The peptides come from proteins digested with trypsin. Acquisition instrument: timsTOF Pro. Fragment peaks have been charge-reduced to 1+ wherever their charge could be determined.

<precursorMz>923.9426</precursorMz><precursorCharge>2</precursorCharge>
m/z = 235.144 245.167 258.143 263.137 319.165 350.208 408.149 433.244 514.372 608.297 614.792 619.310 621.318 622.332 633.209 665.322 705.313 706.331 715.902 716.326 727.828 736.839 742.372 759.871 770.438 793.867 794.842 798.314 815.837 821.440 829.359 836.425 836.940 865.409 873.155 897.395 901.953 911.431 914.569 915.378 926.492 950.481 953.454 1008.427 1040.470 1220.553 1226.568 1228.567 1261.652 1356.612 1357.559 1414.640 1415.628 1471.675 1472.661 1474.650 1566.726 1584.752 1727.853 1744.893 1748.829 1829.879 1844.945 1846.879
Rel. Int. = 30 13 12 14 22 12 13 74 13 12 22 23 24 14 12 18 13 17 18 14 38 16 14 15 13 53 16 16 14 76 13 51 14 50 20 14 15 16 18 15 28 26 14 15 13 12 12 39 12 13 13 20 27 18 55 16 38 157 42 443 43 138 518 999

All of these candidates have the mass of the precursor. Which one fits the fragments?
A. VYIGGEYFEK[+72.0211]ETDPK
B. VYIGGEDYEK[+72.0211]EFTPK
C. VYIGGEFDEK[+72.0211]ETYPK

The answer is B.

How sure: very likely
Assigned peaks:
621.32  y5+
821.44  y6+
950.48  y7+
1228.57  y9+
614.79  y9++
1414.64  y11+
1471.68  y12+
1584.75  y13+
263.14  b2+
433.24  b4+
619.31  b6+
897.40  b8+
1226.57  b10+
727.83  y12-NH3++
1566.73  y13-H2O+
865.41  y14-H2O++
716.33  b7-H2O+
1008.43  b9-H2O+
235.14  a2+
1846.88  precursor+